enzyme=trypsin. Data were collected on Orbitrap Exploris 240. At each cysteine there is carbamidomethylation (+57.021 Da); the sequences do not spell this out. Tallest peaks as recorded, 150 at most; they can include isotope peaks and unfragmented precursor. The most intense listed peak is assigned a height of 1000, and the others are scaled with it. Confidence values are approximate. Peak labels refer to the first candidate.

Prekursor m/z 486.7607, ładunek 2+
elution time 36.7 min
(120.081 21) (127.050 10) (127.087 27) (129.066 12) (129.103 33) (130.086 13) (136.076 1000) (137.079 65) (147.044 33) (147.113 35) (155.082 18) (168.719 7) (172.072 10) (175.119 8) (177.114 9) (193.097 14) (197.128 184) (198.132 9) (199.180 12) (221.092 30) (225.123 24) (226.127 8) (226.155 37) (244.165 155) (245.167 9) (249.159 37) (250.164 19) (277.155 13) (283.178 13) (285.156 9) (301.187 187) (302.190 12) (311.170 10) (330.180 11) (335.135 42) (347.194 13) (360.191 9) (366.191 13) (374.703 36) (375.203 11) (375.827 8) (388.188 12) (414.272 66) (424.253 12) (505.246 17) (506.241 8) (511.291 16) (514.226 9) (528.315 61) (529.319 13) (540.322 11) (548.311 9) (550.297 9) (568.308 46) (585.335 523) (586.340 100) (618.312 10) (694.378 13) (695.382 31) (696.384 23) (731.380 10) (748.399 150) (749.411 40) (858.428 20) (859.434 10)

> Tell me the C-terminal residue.
K, that is, lysine.

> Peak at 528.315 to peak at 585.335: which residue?
The spacing of 57.020 matches glycine (G), whose residue mass is 57.021.

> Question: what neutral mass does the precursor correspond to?
971.507 Da. Working: subtract the proton mass 1.00728 from the m/z, then multiply by 2.

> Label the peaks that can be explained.
147.113 [y1 +K] | 244.165 [y2 +P] | 301.187 [y3 +G] | 414.272 [y4 +L] | 528.315 [y5 +N] | 585.335 [y6 +G] | 748.399 [y7 +Y] | 374.703 [y7^2+] | 225.123 [b2 +[-17.0265]-QL] | 388.188 [b3 +Y] | 129.103 [y1-H2O] | 130.086 [y1-NH3] | 226.155 [y2-H2O] | 283.178 [y3-H2O] | 511.291 [y5-NH3] | 568.308 [y6-NH3] | 731.380 [y7-NH3] | 366.191 [y7-NH3^2+] | 197.128 [a2] | 360.191 [a3] | 127.087 [internal GP-CO] | 155.082 [internal GP] | 172.072 [internal GN] | 193.097 [internal YG-CO] | 221.092 [internal YG] | 249.159 [internal LY-CO] | 277.155 [internal LY] | 285.156 [internal GNL] | 335.135 [internal YGN] | 136.076 [immonium Y] | 137.079 [immonium Y iso1] | 198.132 [a2 iso1] | 226.127 [b2 iso1] | 245.167 [y2 iso1] | 302.190 [y3 iso1] | 375.203 [y7^2+ iso1] | 529.319 [y5 iso1] | 586.340 [y6 iso1]

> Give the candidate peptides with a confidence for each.
[-17.0265]-QLYGNLGPK
Est. probability: 99%

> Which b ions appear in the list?
b2 and b3.

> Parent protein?
Beta-xylosidase alpha-L-arabinofuranosidase 2-like (OLEA9_A062204, A0A8S0P6X0), residues 379 to 387; the same sequence is also encoded elsewhere (other genes: 1).

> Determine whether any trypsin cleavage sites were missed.
No site was missed.